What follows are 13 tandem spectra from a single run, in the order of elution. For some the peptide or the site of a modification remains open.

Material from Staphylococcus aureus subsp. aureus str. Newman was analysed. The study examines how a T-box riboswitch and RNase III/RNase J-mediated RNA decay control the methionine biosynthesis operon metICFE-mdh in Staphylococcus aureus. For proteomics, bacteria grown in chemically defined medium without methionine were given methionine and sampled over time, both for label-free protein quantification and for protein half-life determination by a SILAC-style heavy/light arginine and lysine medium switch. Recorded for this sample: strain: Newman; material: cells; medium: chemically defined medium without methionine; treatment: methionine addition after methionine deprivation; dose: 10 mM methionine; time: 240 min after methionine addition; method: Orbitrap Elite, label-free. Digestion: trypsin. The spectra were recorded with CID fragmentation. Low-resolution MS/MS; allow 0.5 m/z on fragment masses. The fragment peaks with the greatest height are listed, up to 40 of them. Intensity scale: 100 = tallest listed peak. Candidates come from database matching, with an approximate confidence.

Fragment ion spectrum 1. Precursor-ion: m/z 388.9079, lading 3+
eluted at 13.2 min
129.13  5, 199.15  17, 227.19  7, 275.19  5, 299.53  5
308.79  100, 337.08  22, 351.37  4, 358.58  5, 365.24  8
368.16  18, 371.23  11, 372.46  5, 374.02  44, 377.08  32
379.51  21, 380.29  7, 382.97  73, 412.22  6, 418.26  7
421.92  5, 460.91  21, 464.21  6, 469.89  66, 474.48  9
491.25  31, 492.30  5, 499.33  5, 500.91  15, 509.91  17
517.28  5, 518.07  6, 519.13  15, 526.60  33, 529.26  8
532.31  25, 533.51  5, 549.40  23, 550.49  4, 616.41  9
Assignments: 418.26 y(4); 616.41 y(6); 308.79 y(6)²⁺; 377.08 y(7)²⁺; 469.89 y(8)²⁺; 526.60 y(9)²⁺; 227.19 b(2); 412.22 b(3); 549.40 b(4); 275.19 b(4)²⁺; 374.02 b(6)²⁺; 509.91 b(9)²⁺; 129.13 y(1)-H2O; 460.91 y(8)-H2O²⁺; 532.31 b(4)-NH3; 365.24 b(6)-H2O²⁺; 500.91 b(9)-H2O²⁺; 199.15 a(2); 382.97 parent-H2O³⁺; 533.51 b(4)-NH3+i; 550.49 b(4)+i
ID: LLK(cam)HPTIASK
Probability correct: 80%
Next best: LLKH(cam)PTIASK [10%]; something else [10%]
The doubt is over which residue is modified.

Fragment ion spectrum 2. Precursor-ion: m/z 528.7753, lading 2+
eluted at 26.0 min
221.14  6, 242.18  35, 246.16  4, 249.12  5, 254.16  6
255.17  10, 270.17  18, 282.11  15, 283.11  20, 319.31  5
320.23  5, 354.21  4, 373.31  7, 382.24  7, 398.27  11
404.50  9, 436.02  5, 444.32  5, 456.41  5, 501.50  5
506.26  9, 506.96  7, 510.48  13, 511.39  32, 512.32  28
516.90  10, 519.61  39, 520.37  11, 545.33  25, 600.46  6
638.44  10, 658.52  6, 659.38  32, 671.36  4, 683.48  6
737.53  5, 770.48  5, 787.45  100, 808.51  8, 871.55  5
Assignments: 319.31 y(3); 545.33 y(5); 659.38 y(6); 787.45 y(7); 270.17 b(2); 398.27 b(3); 770.48 y(7)-NH3; 242.18 a(2); 519.61 parent-H2O²⁺
ID: (cam)-VIQNPEGSR
Probability correct: 70%
Next best: something else [30%]

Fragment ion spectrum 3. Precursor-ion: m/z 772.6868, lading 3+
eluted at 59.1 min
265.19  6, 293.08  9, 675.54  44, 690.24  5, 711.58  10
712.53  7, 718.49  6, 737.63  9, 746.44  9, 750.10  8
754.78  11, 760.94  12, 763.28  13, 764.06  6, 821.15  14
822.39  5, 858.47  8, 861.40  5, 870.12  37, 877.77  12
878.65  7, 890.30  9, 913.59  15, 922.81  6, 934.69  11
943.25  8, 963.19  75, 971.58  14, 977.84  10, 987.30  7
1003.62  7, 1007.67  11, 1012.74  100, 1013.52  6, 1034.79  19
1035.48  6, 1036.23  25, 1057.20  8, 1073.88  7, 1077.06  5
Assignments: 711.58 y(11)²⁺; 870.12 y(14)²⁺; 934.69 y(15)²⁺; 963.19 y(16)²⁺; 1012.74 y(17)²⁺; 675.54 y(17)³⁺; 293.08 b(2); 971.58 b(16)²⁺; 1036.23 b(17)²⁺; 690.24 y(6)-H2O; 1003.62 y(17)-H2O²⁺; 265.19 a(2)
ID: YEVGEGMEK(cam)REENFADEVK
Probability correct: 30%
Next best: YEVGEGMEKREE(cam)NFADEVK [10%]; YEVGEGMEKRE(cam)ENFADEVK [10%]; YEVGEGM(cam)EKREENFADEVK [10%]; something else [40%]
The doubt is over which residue is modified.

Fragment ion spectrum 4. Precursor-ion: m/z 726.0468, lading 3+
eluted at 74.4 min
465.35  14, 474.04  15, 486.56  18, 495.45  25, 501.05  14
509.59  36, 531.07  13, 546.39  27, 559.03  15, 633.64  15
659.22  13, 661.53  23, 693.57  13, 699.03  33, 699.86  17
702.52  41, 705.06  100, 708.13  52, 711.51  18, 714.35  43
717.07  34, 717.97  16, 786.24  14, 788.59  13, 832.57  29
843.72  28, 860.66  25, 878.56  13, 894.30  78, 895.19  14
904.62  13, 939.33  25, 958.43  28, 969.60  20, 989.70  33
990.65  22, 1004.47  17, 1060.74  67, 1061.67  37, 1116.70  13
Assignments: 546.39 y(4); 661.53 y(5); 860.66 y(7); 989.70 y(8); 495.45 y(8)²⁺; 1060.74 y(9); 531.07 y(9)²⁺; 786.24 y(14)²⁺; 843.72 y(15)²⁺; 894.30 y(16)²⁺; 958.43 y(17)²⁺; 832.57 b(7); 474.04 b(8)²⁺; 509.59 b(9)²⁺; 1116.70 b(10); 559.03 b(10)²⁺; 659.22 b(12)²⁺; 990.65 y(8)+i; 1061.67 y(9)+i
ID: M(ox)NKTDLINAVAEQADLTK(cam)K
Probability correct: 60%
Next best: M(ox)NKTDLINAVAEQADLTKK(cam) [5%]; something else [35%]
The doubt is over which residue is modified.

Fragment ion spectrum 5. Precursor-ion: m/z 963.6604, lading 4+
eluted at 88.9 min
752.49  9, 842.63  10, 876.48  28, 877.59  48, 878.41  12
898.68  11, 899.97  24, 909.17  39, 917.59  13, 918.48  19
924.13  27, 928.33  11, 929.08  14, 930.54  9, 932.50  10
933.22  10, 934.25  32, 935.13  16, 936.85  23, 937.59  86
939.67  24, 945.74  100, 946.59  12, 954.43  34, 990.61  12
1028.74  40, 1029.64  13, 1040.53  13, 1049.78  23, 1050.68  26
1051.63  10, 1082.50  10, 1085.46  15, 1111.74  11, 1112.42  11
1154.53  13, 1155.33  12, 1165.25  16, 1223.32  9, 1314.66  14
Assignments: 932.50 y(8); 1314.66 y(12); 877.59 y(16)²⁺; 1028.74 y(19)²⁺; 1085.46 y(20)²⁺; 990.61 b(8); 1049.78 b(18)²⁺ or y(28)³⁺
ID: NAGFEWREPGC(cam)SMC(cam)LGMN(deam)PDQVPEGVHC(cam)ASTSNR
Probability correct: 45%
Next best: NAGFEWREPGC(cam)SMC(cam)LGMNPDQVPEGVHC(cam)ASTSNR via the M+1 peak [20%]; N(deam)AGFEWREPGC(cam)SMC(cam)LGMNPDQVPEGVHC(cam)ASTSNR [10%]; NAGFEWREPGC(cam)SMC(cam)LGMNPDQ(deam)VPEGVHC(cam)ASTSNR [5%]; something else [20%]
A deamidated peptide is hard to tell from a heavier isotope of the unmodified one.

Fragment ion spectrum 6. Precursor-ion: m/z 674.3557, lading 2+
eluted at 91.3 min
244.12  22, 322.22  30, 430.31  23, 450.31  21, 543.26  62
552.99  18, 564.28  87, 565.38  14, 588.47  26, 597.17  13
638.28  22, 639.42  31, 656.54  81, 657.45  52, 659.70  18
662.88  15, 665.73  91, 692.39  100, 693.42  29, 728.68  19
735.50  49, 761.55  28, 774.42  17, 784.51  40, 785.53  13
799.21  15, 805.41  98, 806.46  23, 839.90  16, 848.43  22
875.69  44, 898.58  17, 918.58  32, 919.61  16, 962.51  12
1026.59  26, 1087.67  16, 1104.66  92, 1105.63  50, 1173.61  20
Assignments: 322.22 y(2); 450.31 y(3); 564.28 y(4); 692.39 y(5); 805.41 y(6); 918.58 y(7); 1104.66 y(9); 552.99 y(9)²⁺; 244.12 b(2); 430.31 b(4); 543.26 b(5); 656.54 b(6); 784.51 b(7); 898.58 b(8); 1026.59 b(9); 1173.61 b(10); 1087.67 y(9)-NH3; 665.73 parent-H2O²⁺; 565.38 y(4)+i; 693.42 y(5)+i; 785.53 b(7)+i; 806.46 y(6)+i; 919.61 y(7)+i; 1105.63 y(9)+i
ID: (cam)-SVGELLQNQFR
Probability correct: 70%
Next best: something else [30%]

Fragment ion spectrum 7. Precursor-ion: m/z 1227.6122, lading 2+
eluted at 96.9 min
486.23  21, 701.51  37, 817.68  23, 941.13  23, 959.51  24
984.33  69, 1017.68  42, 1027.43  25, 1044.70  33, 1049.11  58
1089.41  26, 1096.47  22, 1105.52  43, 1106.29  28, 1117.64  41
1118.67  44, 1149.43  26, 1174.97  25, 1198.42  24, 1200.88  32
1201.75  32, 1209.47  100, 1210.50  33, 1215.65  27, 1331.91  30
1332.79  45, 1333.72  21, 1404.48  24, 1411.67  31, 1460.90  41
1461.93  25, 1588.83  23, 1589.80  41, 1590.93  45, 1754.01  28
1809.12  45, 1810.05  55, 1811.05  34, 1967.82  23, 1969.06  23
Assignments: 1117.64 y(10); 1331.91 y(12); 1460.90 y(13); 1589.80 y(14); 1810.05 y(16); 941.13 y(17)²⁺; 1967.82 y(18); 1049.11 y(19)²⁺; 486.23 b(4); 701.51 y(6) or b(7); 1105.52 b(10)-NH3 or y(20)²⁺; 1461.93 y(13)+i; 1590.93 y(14)+i; 1811.05 y(16)+i
ID: NEIESAGYEQ(deam)LTTAEDVDKVLK via the M+1 peak
Probability correct: 90%
Calculated mass: 2452.1857 Da | Explained intensity: 37% | Backbone bonds with an ion: 8 of 21

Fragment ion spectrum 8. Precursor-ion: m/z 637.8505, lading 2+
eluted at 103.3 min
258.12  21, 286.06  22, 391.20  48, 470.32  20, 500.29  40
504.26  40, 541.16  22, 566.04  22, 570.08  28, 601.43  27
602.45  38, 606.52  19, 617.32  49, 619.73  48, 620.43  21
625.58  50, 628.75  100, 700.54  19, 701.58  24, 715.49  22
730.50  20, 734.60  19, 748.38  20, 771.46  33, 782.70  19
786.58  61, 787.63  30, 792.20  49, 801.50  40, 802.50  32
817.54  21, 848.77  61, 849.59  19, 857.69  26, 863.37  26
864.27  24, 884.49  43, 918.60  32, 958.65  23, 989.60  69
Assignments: 391.20 y(3); 504.26 y(4); 617.32 y(5); 730.50 y(6); 817.54 y(7); 918.60 y(8); 989.60 y(9); 286.06 b(2); 771.46 b(7); 884.49 b(8); 258.12 a(2); 628.75 parent-H2O²⁺
ID: D(cam)LATSLIISER
Probability correct: 35%
Next best: (cam)-DLATSLIISER [35%]; something else [30%]
The doubt is over which residue is modified.

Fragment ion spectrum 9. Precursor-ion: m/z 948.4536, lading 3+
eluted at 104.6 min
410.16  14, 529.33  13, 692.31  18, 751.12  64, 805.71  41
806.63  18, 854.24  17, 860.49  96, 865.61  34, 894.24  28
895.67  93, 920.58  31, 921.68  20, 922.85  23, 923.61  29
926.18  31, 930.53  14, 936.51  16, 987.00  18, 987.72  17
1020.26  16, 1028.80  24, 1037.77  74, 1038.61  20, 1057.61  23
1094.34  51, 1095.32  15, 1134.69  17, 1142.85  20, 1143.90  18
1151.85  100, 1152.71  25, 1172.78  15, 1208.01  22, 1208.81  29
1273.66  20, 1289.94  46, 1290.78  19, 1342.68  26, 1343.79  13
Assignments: 920.58 y(7); 1057.61 y(8); 529.33 y(8)²⁺; 1273.66 y(10); 751.12 y(12)²⁺; 865.61 y(14)²⁺; 922.85 y(15)²⁺; 987.00 y(16)²⁺; 1037.77 y(17)²⁺; 1094.34 y(18)²⁺; 1151.85 y(19)²⁺; 1208.01 y(20)²⁺; 1289.94 y(21)²⁺; 860.49 y(21)³⁺; 1342.68 b(11); 1142.85 y(19)-H2O²⁺; 410.16 b(3)-H2O; 692.31 y(5) or y(17)³⁺; 805.71 y(6) or y(20)³⁺; 921.68 y(7)+i; 1343.79 b(11)+i
ID: YTYIDITKDNDNLTDHDLQFIER via the M+1 peak
Probability correct: 35%
Next best: YTYIDITKDNDN(deam)LTDHDLQFIER [25%]; YTYIDITKDN(deam)DNLTDHDLQFIER [20%]; something else [20%]

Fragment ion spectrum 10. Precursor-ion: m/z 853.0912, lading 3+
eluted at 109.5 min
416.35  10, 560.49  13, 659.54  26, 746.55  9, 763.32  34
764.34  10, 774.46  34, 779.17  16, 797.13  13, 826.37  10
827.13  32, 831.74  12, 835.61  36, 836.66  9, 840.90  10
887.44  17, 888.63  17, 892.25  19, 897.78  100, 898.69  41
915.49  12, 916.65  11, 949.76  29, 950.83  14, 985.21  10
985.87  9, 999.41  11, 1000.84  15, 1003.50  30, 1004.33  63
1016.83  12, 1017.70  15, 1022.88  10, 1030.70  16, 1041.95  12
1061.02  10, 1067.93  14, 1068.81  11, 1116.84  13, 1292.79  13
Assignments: 560.49 y(5); 659.54 y(6); 774.46 y(7); 887.44 y(8); 1000.84 y(9); 897.78 y(15)²⁺; 1067.93 y(18)²⁺; 763.32 b(7); 779.17 b(13)²⁺; 835.61 b(14)²⁺; 892.25 b(15)²⁺; 949.76 b(16)²⁺; 999.41 b(17)²⁺; 1003.50 y(17)²⁺ or b(9)-NH3; 764.34 b(7)+i
ID: YGSDKPDTRFEMELIDVSQLGR via the M+1 peak
Probability correct: 90%
Calculated mass: 2555.2326 Da | Explained intensity: 51% | Backbone bonds with an ion: 7 of 21 | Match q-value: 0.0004

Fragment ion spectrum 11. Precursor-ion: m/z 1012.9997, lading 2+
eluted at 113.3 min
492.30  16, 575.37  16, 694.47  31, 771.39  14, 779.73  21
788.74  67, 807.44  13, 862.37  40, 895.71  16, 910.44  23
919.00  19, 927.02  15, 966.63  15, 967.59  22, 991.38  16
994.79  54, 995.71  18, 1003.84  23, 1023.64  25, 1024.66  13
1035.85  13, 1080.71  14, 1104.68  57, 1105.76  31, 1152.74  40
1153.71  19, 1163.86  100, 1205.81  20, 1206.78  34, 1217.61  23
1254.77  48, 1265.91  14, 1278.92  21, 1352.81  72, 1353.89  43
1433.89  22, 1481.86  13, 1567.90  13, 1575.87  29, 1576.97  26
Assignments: 694.47 y(5); 807.44 y(6); 1023.64 y(8); 1152.74 y(9); 1265.91 y(10); 1352.81 y(11); 1217.61 b(11); 1433.89 y(12)-H2O; 1003.84 parent-H2O²⁺; 1024.66 y(8)+i; 1153.71 y(9)+i; 1353.89 y(11)+i
ID: LDNETVSLEESLDLYQR via the M+1 peak
Probability correct: 85%
Next best: something else [15%]
Calculated mass: 2022.9746 Da | Explained intensity: 30% | Backbone bonds with an ion: 6 of 16 | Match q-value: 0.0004

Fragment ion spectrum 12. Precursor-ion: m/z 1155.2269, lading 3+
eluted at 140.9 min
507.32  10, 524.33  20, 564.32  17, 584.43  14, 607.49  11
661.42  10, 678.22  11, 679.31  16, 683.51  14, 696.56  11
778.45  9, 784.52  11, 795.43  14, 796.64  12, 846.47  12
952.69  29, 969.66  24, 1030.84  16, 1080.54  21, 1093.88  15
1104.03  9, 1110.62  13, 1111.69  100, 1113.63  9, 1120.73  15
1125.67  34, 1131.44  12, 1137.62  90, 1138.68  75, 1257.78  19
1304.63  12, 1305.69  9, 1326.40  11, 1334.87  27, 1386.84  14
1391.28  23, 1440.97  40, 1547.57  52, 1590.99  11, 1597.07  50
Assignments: 584.43 y(6); 683.51 y(7); 1110.62 y(11); 1257.78 y(12); 1386.84 y(13); 1590.99 y(15); 1080.54 y(21)²⁺; 1131.44 y(22)²⁺; 1304.63 b(11); 1104.03 b(20)²⁺; 1334.87 b(24)²⁺; 1391.28 b(25)²⁺; 1440.97 b(26)²⁺; 1547.57 b(29)²⁺; 1597.07 b(30)²⁺; 1305.69 b(11)+i
ID: (cam)-GQYGDVHIEFTPNETGAGFEFENAIVGGVVPR
Probability correct: 15%
Next best: GQYGDVH(cam)IEFTPNETGAGFEFENAIVGGVVPR [10%]; something else [75%]
The doubt is over which residue is modified.

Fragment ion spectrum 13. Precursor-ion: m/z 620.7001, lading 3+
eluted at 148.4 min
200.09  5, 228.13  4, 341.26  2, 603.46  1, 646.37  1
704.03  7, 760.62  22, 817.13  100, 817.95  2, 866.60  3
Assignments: 704.03 y(13)²⁺; 760.62 y(14)²⁺; 817.13 y(15)²⁺; 866.60 y(16)²⁺; 228.13 b(2); 341.26 b(3); 200.09 a(2)
ID: (cam)-AVLIDAIEAALITAYKK
Probability correct: 35%
Next best: something else [65%]